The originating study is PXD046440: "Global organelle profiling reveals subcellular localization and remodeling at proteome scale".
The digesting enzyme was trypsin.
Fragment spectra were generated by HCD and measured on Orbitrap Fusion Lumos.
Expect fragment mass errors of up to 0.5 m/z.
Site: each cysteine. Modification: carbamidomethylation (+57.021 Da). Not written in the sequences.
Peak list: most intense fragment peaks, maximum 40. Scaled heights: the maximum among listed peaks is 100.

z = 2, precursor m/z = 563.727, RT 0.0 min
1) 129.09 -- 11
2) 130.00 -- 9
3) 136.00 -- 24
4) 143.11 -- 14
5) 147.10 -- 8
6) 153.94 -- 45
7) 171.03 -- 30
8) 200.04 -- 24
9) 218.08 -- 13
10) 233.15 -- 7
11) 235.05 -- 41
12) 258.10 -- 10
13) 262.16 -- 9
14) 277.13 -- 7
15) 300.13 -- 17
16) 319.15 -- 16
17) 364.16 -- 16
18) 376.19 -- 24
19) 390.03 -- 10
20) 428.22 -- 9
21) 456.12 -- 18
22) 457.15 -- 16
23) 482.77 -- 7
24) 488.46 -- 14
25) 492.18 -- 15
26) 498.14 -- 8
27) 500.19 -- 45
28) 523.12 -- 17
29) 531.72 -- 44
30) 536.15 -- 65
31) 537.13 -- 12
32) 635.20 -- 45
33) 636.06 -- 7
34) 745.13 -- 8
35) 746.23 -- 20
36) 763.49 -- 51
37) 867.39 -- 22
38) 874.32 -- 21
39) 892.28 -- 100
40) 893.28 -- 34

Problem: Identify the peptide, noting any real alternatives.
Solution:
* SM[+15.9949]EQVCGGDK 0.99

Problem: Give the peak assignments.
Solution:
892.28,y8
536.15,y5
763.49,y7
635.20,y6
235.05,b2
893.28,y8 13C
376.19,y4
874.32,y8-H2O
746.23,y7-NH3
319.15,y3
364.16,b3
492.18,b4
218.08,b2-NH3
537.13,y5 13C
129.09,y1-H2O
262.16,y2
147.10,y1
636.06,y6 13C

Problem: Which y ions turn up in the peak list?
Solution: y1, y2, y3, y4, y5, y6, y7 and y8.

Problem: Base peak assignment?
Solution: m/z 892.28 is assigned as y8, that is, the last 8 residues (EQVCGGDK), charge 1+.